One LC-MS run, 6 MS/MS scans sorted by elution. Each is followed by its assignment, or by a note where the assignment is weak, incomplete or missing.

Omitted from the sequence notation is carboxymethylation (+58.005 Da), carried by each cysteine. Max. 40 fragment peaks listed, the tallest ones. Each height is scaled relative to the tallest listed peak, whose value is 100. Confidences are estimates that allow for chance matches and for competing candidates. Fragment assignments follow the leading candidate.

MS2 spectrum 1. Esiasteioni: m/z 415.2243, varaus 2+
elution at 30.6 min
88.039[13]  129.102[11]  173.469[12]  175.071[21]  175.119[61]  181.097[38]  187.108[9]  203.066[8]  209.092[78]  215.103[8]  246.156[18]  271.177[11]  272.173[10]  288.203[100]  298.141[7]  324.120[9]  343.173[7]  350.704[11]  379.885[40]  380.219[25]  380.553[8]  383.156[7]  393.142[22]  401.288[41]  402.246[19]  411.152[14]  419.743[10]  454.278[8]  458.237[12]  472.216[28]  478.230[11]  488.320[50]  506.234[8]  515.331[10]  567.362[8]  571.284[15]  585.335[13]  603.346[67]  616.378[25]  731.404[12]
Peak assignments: 175.119 = y1, 288.203 = y2, 401.288 = y3, 488.320 = y4, 603.346 = y5, 350.704 = y6 2+, 271.177 = y2-NH3, 585.335 = y5-H2O, 209.092 = b2-H2O, 324.120 = b3-H2O, 411.152 = b4-H2O, 175.071 = DS-CO internal, 203.066 = DS internal, 88.039 = imm D
ID: EPDSILR
Confidence in the match: 98%

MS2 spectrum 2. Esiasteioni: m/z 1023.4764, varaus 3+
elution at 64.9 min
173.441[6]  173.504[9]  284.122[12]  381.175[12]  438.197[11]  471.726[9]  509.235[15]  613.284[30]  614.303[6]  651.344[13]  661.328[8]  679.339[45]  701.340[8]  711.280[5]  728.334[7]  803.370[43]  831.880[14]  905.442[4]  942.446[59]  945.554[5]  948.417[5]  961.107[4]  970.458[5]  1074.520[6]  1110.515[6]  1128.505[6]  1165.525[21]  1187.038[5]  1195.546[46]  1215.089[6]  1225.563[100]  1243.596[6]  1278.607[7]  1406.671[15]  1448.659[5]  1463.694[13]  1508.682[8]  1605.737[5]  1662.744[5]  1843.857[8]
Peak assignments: nothing assigned
ID: no reliable match

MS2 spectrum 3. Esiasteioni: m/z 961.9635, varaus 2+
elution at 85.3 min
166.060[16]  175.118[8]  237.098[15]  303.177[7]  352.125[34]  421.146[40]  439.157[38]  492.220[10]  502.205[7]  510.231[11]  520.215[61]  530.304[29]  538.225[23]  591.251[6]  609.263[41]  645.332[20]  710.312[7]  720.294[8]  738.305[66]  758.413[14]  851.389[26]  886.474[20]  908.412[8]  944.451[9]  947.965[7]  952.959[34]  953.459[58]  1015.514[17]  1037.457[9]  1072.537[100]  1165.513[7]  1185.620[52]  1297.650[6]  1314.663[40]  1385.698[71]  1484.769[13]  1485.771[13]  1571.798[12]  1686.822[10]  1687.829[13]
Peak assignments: nothing assigned
ID: no confident match

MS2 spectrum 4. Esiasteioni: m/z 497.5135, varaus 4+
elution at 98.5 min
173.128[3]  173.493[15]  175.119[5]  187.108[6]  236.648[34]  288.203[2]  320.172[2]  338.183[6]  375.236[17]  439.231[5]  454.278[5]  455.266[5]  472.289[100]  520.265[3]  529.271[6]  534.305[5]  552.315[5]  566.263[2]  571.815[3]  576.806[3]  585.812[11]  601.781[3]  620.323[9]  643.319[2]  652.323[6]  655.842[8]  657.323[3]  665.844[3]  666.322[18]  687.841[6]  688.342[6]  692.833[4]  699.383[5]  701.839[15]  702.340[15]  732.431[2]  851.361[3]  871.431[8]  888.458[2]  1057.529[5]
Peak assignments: nothing assigned
ID: unidentified

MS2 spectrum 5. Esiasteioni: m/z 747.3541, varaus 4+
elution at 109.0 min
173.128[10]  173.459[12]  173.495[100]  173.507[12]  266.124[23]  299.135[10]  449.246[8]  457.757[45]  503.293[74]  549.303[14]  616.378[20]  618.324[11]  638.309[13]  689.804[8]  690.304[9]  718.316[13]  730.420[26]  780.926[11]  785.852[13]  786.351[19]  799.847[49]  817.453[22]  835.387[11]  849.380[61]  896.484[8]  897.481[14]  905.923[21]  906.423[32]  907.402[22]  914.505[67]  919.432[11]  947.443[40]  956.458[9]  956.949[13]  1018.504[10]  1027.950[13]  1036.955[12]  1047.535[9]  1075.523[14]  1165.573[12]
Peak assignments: nothing assigned
ID: no confident match

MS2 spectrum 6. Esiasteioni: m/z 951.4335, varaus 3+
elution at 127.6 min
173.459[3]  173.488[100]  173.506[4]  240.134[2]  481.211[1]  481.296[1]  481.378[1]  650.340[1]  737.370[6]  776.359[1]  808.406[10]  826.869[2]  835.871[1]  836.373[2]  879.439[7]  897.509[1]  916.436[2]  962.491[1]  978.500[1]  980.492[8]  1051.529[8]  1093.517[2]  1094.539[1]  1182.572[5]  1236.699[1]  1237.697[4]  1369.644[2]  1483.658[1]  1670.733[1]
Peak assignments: nothing assigned
ID: no reliable match

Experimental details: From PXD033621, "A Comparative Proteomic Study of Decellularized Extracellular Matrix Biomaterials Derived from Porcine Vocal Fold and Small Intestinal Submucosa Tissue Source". Organism: Sus scrofa. Conditions of this sample: material: vocal fold; treatment: native (not decellularized). The digesting enzyme was trypsin. The measurements were made on Orbitrap Fusion.